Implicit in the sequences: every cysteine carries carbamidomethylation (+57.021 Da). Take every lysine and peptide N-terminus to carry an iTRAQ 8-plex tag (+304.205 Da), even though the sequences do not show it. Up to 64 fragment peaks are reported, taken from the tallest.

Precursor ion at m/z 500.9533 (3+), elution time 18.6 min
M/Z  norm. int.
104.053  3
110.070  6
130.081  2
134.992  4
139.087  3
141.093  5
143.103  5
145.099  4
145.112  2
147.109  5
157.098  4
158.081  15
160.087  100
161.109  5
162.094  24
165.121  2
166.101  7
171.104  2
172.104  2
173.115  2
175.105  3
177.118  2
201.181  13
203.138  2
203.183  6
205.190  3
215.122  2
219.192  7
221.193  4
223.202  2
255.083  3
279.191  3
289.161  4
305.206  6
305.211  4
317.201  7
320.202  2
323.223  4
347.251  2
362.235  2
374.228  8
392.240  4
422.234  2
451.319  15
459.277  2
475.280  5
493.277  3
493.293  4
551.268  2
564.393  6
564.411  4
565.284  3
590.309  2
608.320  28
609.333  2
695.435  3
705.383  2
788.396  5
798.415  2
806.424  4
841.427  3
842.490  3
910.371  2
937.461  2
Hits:
- STDPTMIK (prob. 99%)
Modifications: only the fixed ones
Chemical formula: C51[13C]14H113N15[15N]2O20S
Theoretical neutral mass: 1499.8479 Da
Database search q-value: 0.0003
Source protein: AP-3 complex subunit beta-1 (Ap3b1, Q9Z1T1)
Protein's organism: Mus musculus
Observed mass: 1499.838 Da
Residues whose order the peaks leave open: none
Peak labels: 451.319 (y1), 564.411 (y2), 695.435 (y3), 392.240 (b1), 493.293 (b2), 608.320 (b3), 705.383 (b4), 806.424 (b5), 937.461 (b6), 475.280 (b2-H2O), 590.309 (b3-H2O), 788.396 (b5-H2O), 104.053 (immonium M), 305.211 (cleaved tag)

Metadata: Taxonomy: Mus musculus. Recorded for this sample: material: cultured fibroblast cells; time: 24 h treatment; medium: DMEM with 10% fetal bovine serum; mixed in run: normal NIH-3T3 and Ras-transformed NIH-3T3 cells treated with vehicle (DMSO), geldanamycin, PU-H71 or pochoxime A. The proteins underwent trypsin digestion. Recorded on TripleTOF 5600.